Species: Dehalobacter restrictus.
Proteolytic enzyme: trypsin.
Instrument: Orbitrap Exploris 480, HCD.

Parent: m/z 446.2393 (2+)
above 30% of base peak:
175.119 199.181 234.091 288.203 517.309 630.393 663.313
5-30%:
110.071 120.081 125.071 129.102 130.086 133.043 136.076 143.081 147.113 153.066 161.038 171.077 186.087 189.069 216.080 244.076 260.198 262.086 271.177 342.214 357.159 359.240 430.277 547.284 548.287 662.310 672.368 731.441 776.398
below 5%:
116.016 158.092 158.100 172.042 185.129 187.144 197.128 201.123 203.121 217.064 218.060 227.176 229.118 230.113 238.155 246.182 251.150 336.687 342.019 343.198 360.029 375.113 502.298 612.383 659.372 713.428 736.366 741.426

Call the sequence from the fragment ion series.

The 2+ precursor ion, m/z 446.2393, has neutral mass 890.464 Da.

y series, read from the C-terminus, beginning at water plus a proton (19.018):
y1 175.119: +156.101 = R
y2 288.203: +113.084 = L/I
y3 359.240: +71.037 = A
y4 430.277: +71.037 = A
y5 517.309: +87.032 = S
y6 630.393: +113.084 = L/I
y7 731.441: +101.048 = T
Last y ion to MH+: 160.03 = C(+57.02)

Record: peptide C[+57.0215]TISAAIR, matched; mass 890.464 Da, calculated. These steps cannot tell L from I.

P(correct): 99%
Annotation: 517.309 = y5, 630.393 = y6, 288.203 = y2, 175.119 = y1, 234.091 = a2, 262.086 = b2, 133.043 = a1, 731.441 = y7, 244.076 = b2-H2O, 430.277 = y4, 271.177 = y2-NH3, 357.159 = b3-H2O, 359.240 = y3, 143.081 = int(AA), 342.214 = y3-NH3, 158.092 = y1-NH3, 230.113 = int(SAA), 201.123 = int(IS), 343.198 = int(ISAA), 185.129 = int(AI), 713.428 = y7-H2O, 612.383 = y6-H2O